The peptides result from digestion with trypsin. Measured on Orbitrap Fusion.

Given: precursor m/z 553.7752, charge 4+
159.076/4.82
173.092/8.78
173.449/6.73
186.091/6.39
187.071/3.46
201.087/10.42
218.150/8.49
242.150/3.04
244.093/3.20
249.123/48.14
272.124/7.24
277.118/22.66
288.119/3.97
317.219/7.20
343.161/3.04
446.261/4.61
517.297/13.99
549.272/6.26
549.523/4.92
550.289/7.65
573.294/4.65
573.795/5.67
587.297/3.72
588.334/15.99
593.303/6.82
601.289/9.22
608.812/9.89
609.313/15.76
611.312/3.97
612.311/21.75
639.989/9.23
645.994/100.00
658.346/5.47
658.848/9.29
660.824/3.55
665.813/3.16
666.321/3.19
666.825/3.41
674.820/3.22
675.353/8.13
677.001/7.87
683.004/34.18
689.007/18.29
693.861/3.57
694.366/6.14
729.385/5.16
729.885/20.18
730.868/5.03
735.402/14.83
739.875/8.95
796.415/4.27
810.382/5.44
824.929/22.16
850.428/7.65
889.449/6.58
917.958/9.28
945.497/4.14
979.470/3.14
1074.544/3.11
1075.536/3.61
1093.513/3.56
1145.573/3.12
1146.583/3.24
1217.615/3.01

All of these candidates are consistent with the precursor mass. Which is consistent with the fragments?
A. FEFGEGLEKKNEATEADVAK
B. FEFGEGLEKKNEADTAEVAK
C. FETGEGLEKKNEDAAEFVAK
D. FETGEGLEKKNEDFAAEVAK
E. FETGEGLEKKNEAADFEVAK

D, that is, FETGEGLEKKNEDFAAEVAK.

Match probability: 0.99
Ion assignments: y(2) at 218.150; y(3) at 317.219; y(4) at 446.261; y(5) at 517.297; y(6) at 588.334; y(7) at 735.402; y(8) at 850.428; y(9) at 979.470; y(10) at 1093.513; y(11)^2 at 611.312; y(12)^2 at 675.353; y(13)^2 at 739.875; y(14)^2 at 796.415; y(15)^2 at 824.929; y(15)^3 at 550.289; y(16)^2 at 889.449; y(16)^3 at 593.303; y(17)^2 at 917.958; y(17)^3 at 612.311; y(18)^3 at 645.994; y(19)^3 at 689.007; b(2) at 277.118; y(13)-18^2 at 730.868; a(2) at 249.123; prec-18^4 at 549.272; int(TG) at 159.076; int(GE) at 187.071; int(NE) at 244.093; int(ETG) at 288.119; prec-18^4 13C at 549.523
Probable second peptide in the scan: AEAAVAAEDVDAELKR (3+, m/z 553.29): b(2) at 201.087; b(3) at 272.124; b(4) at 343.161; y(8) at 945.497; y(9) at 1074.544; y(10) at 1145.573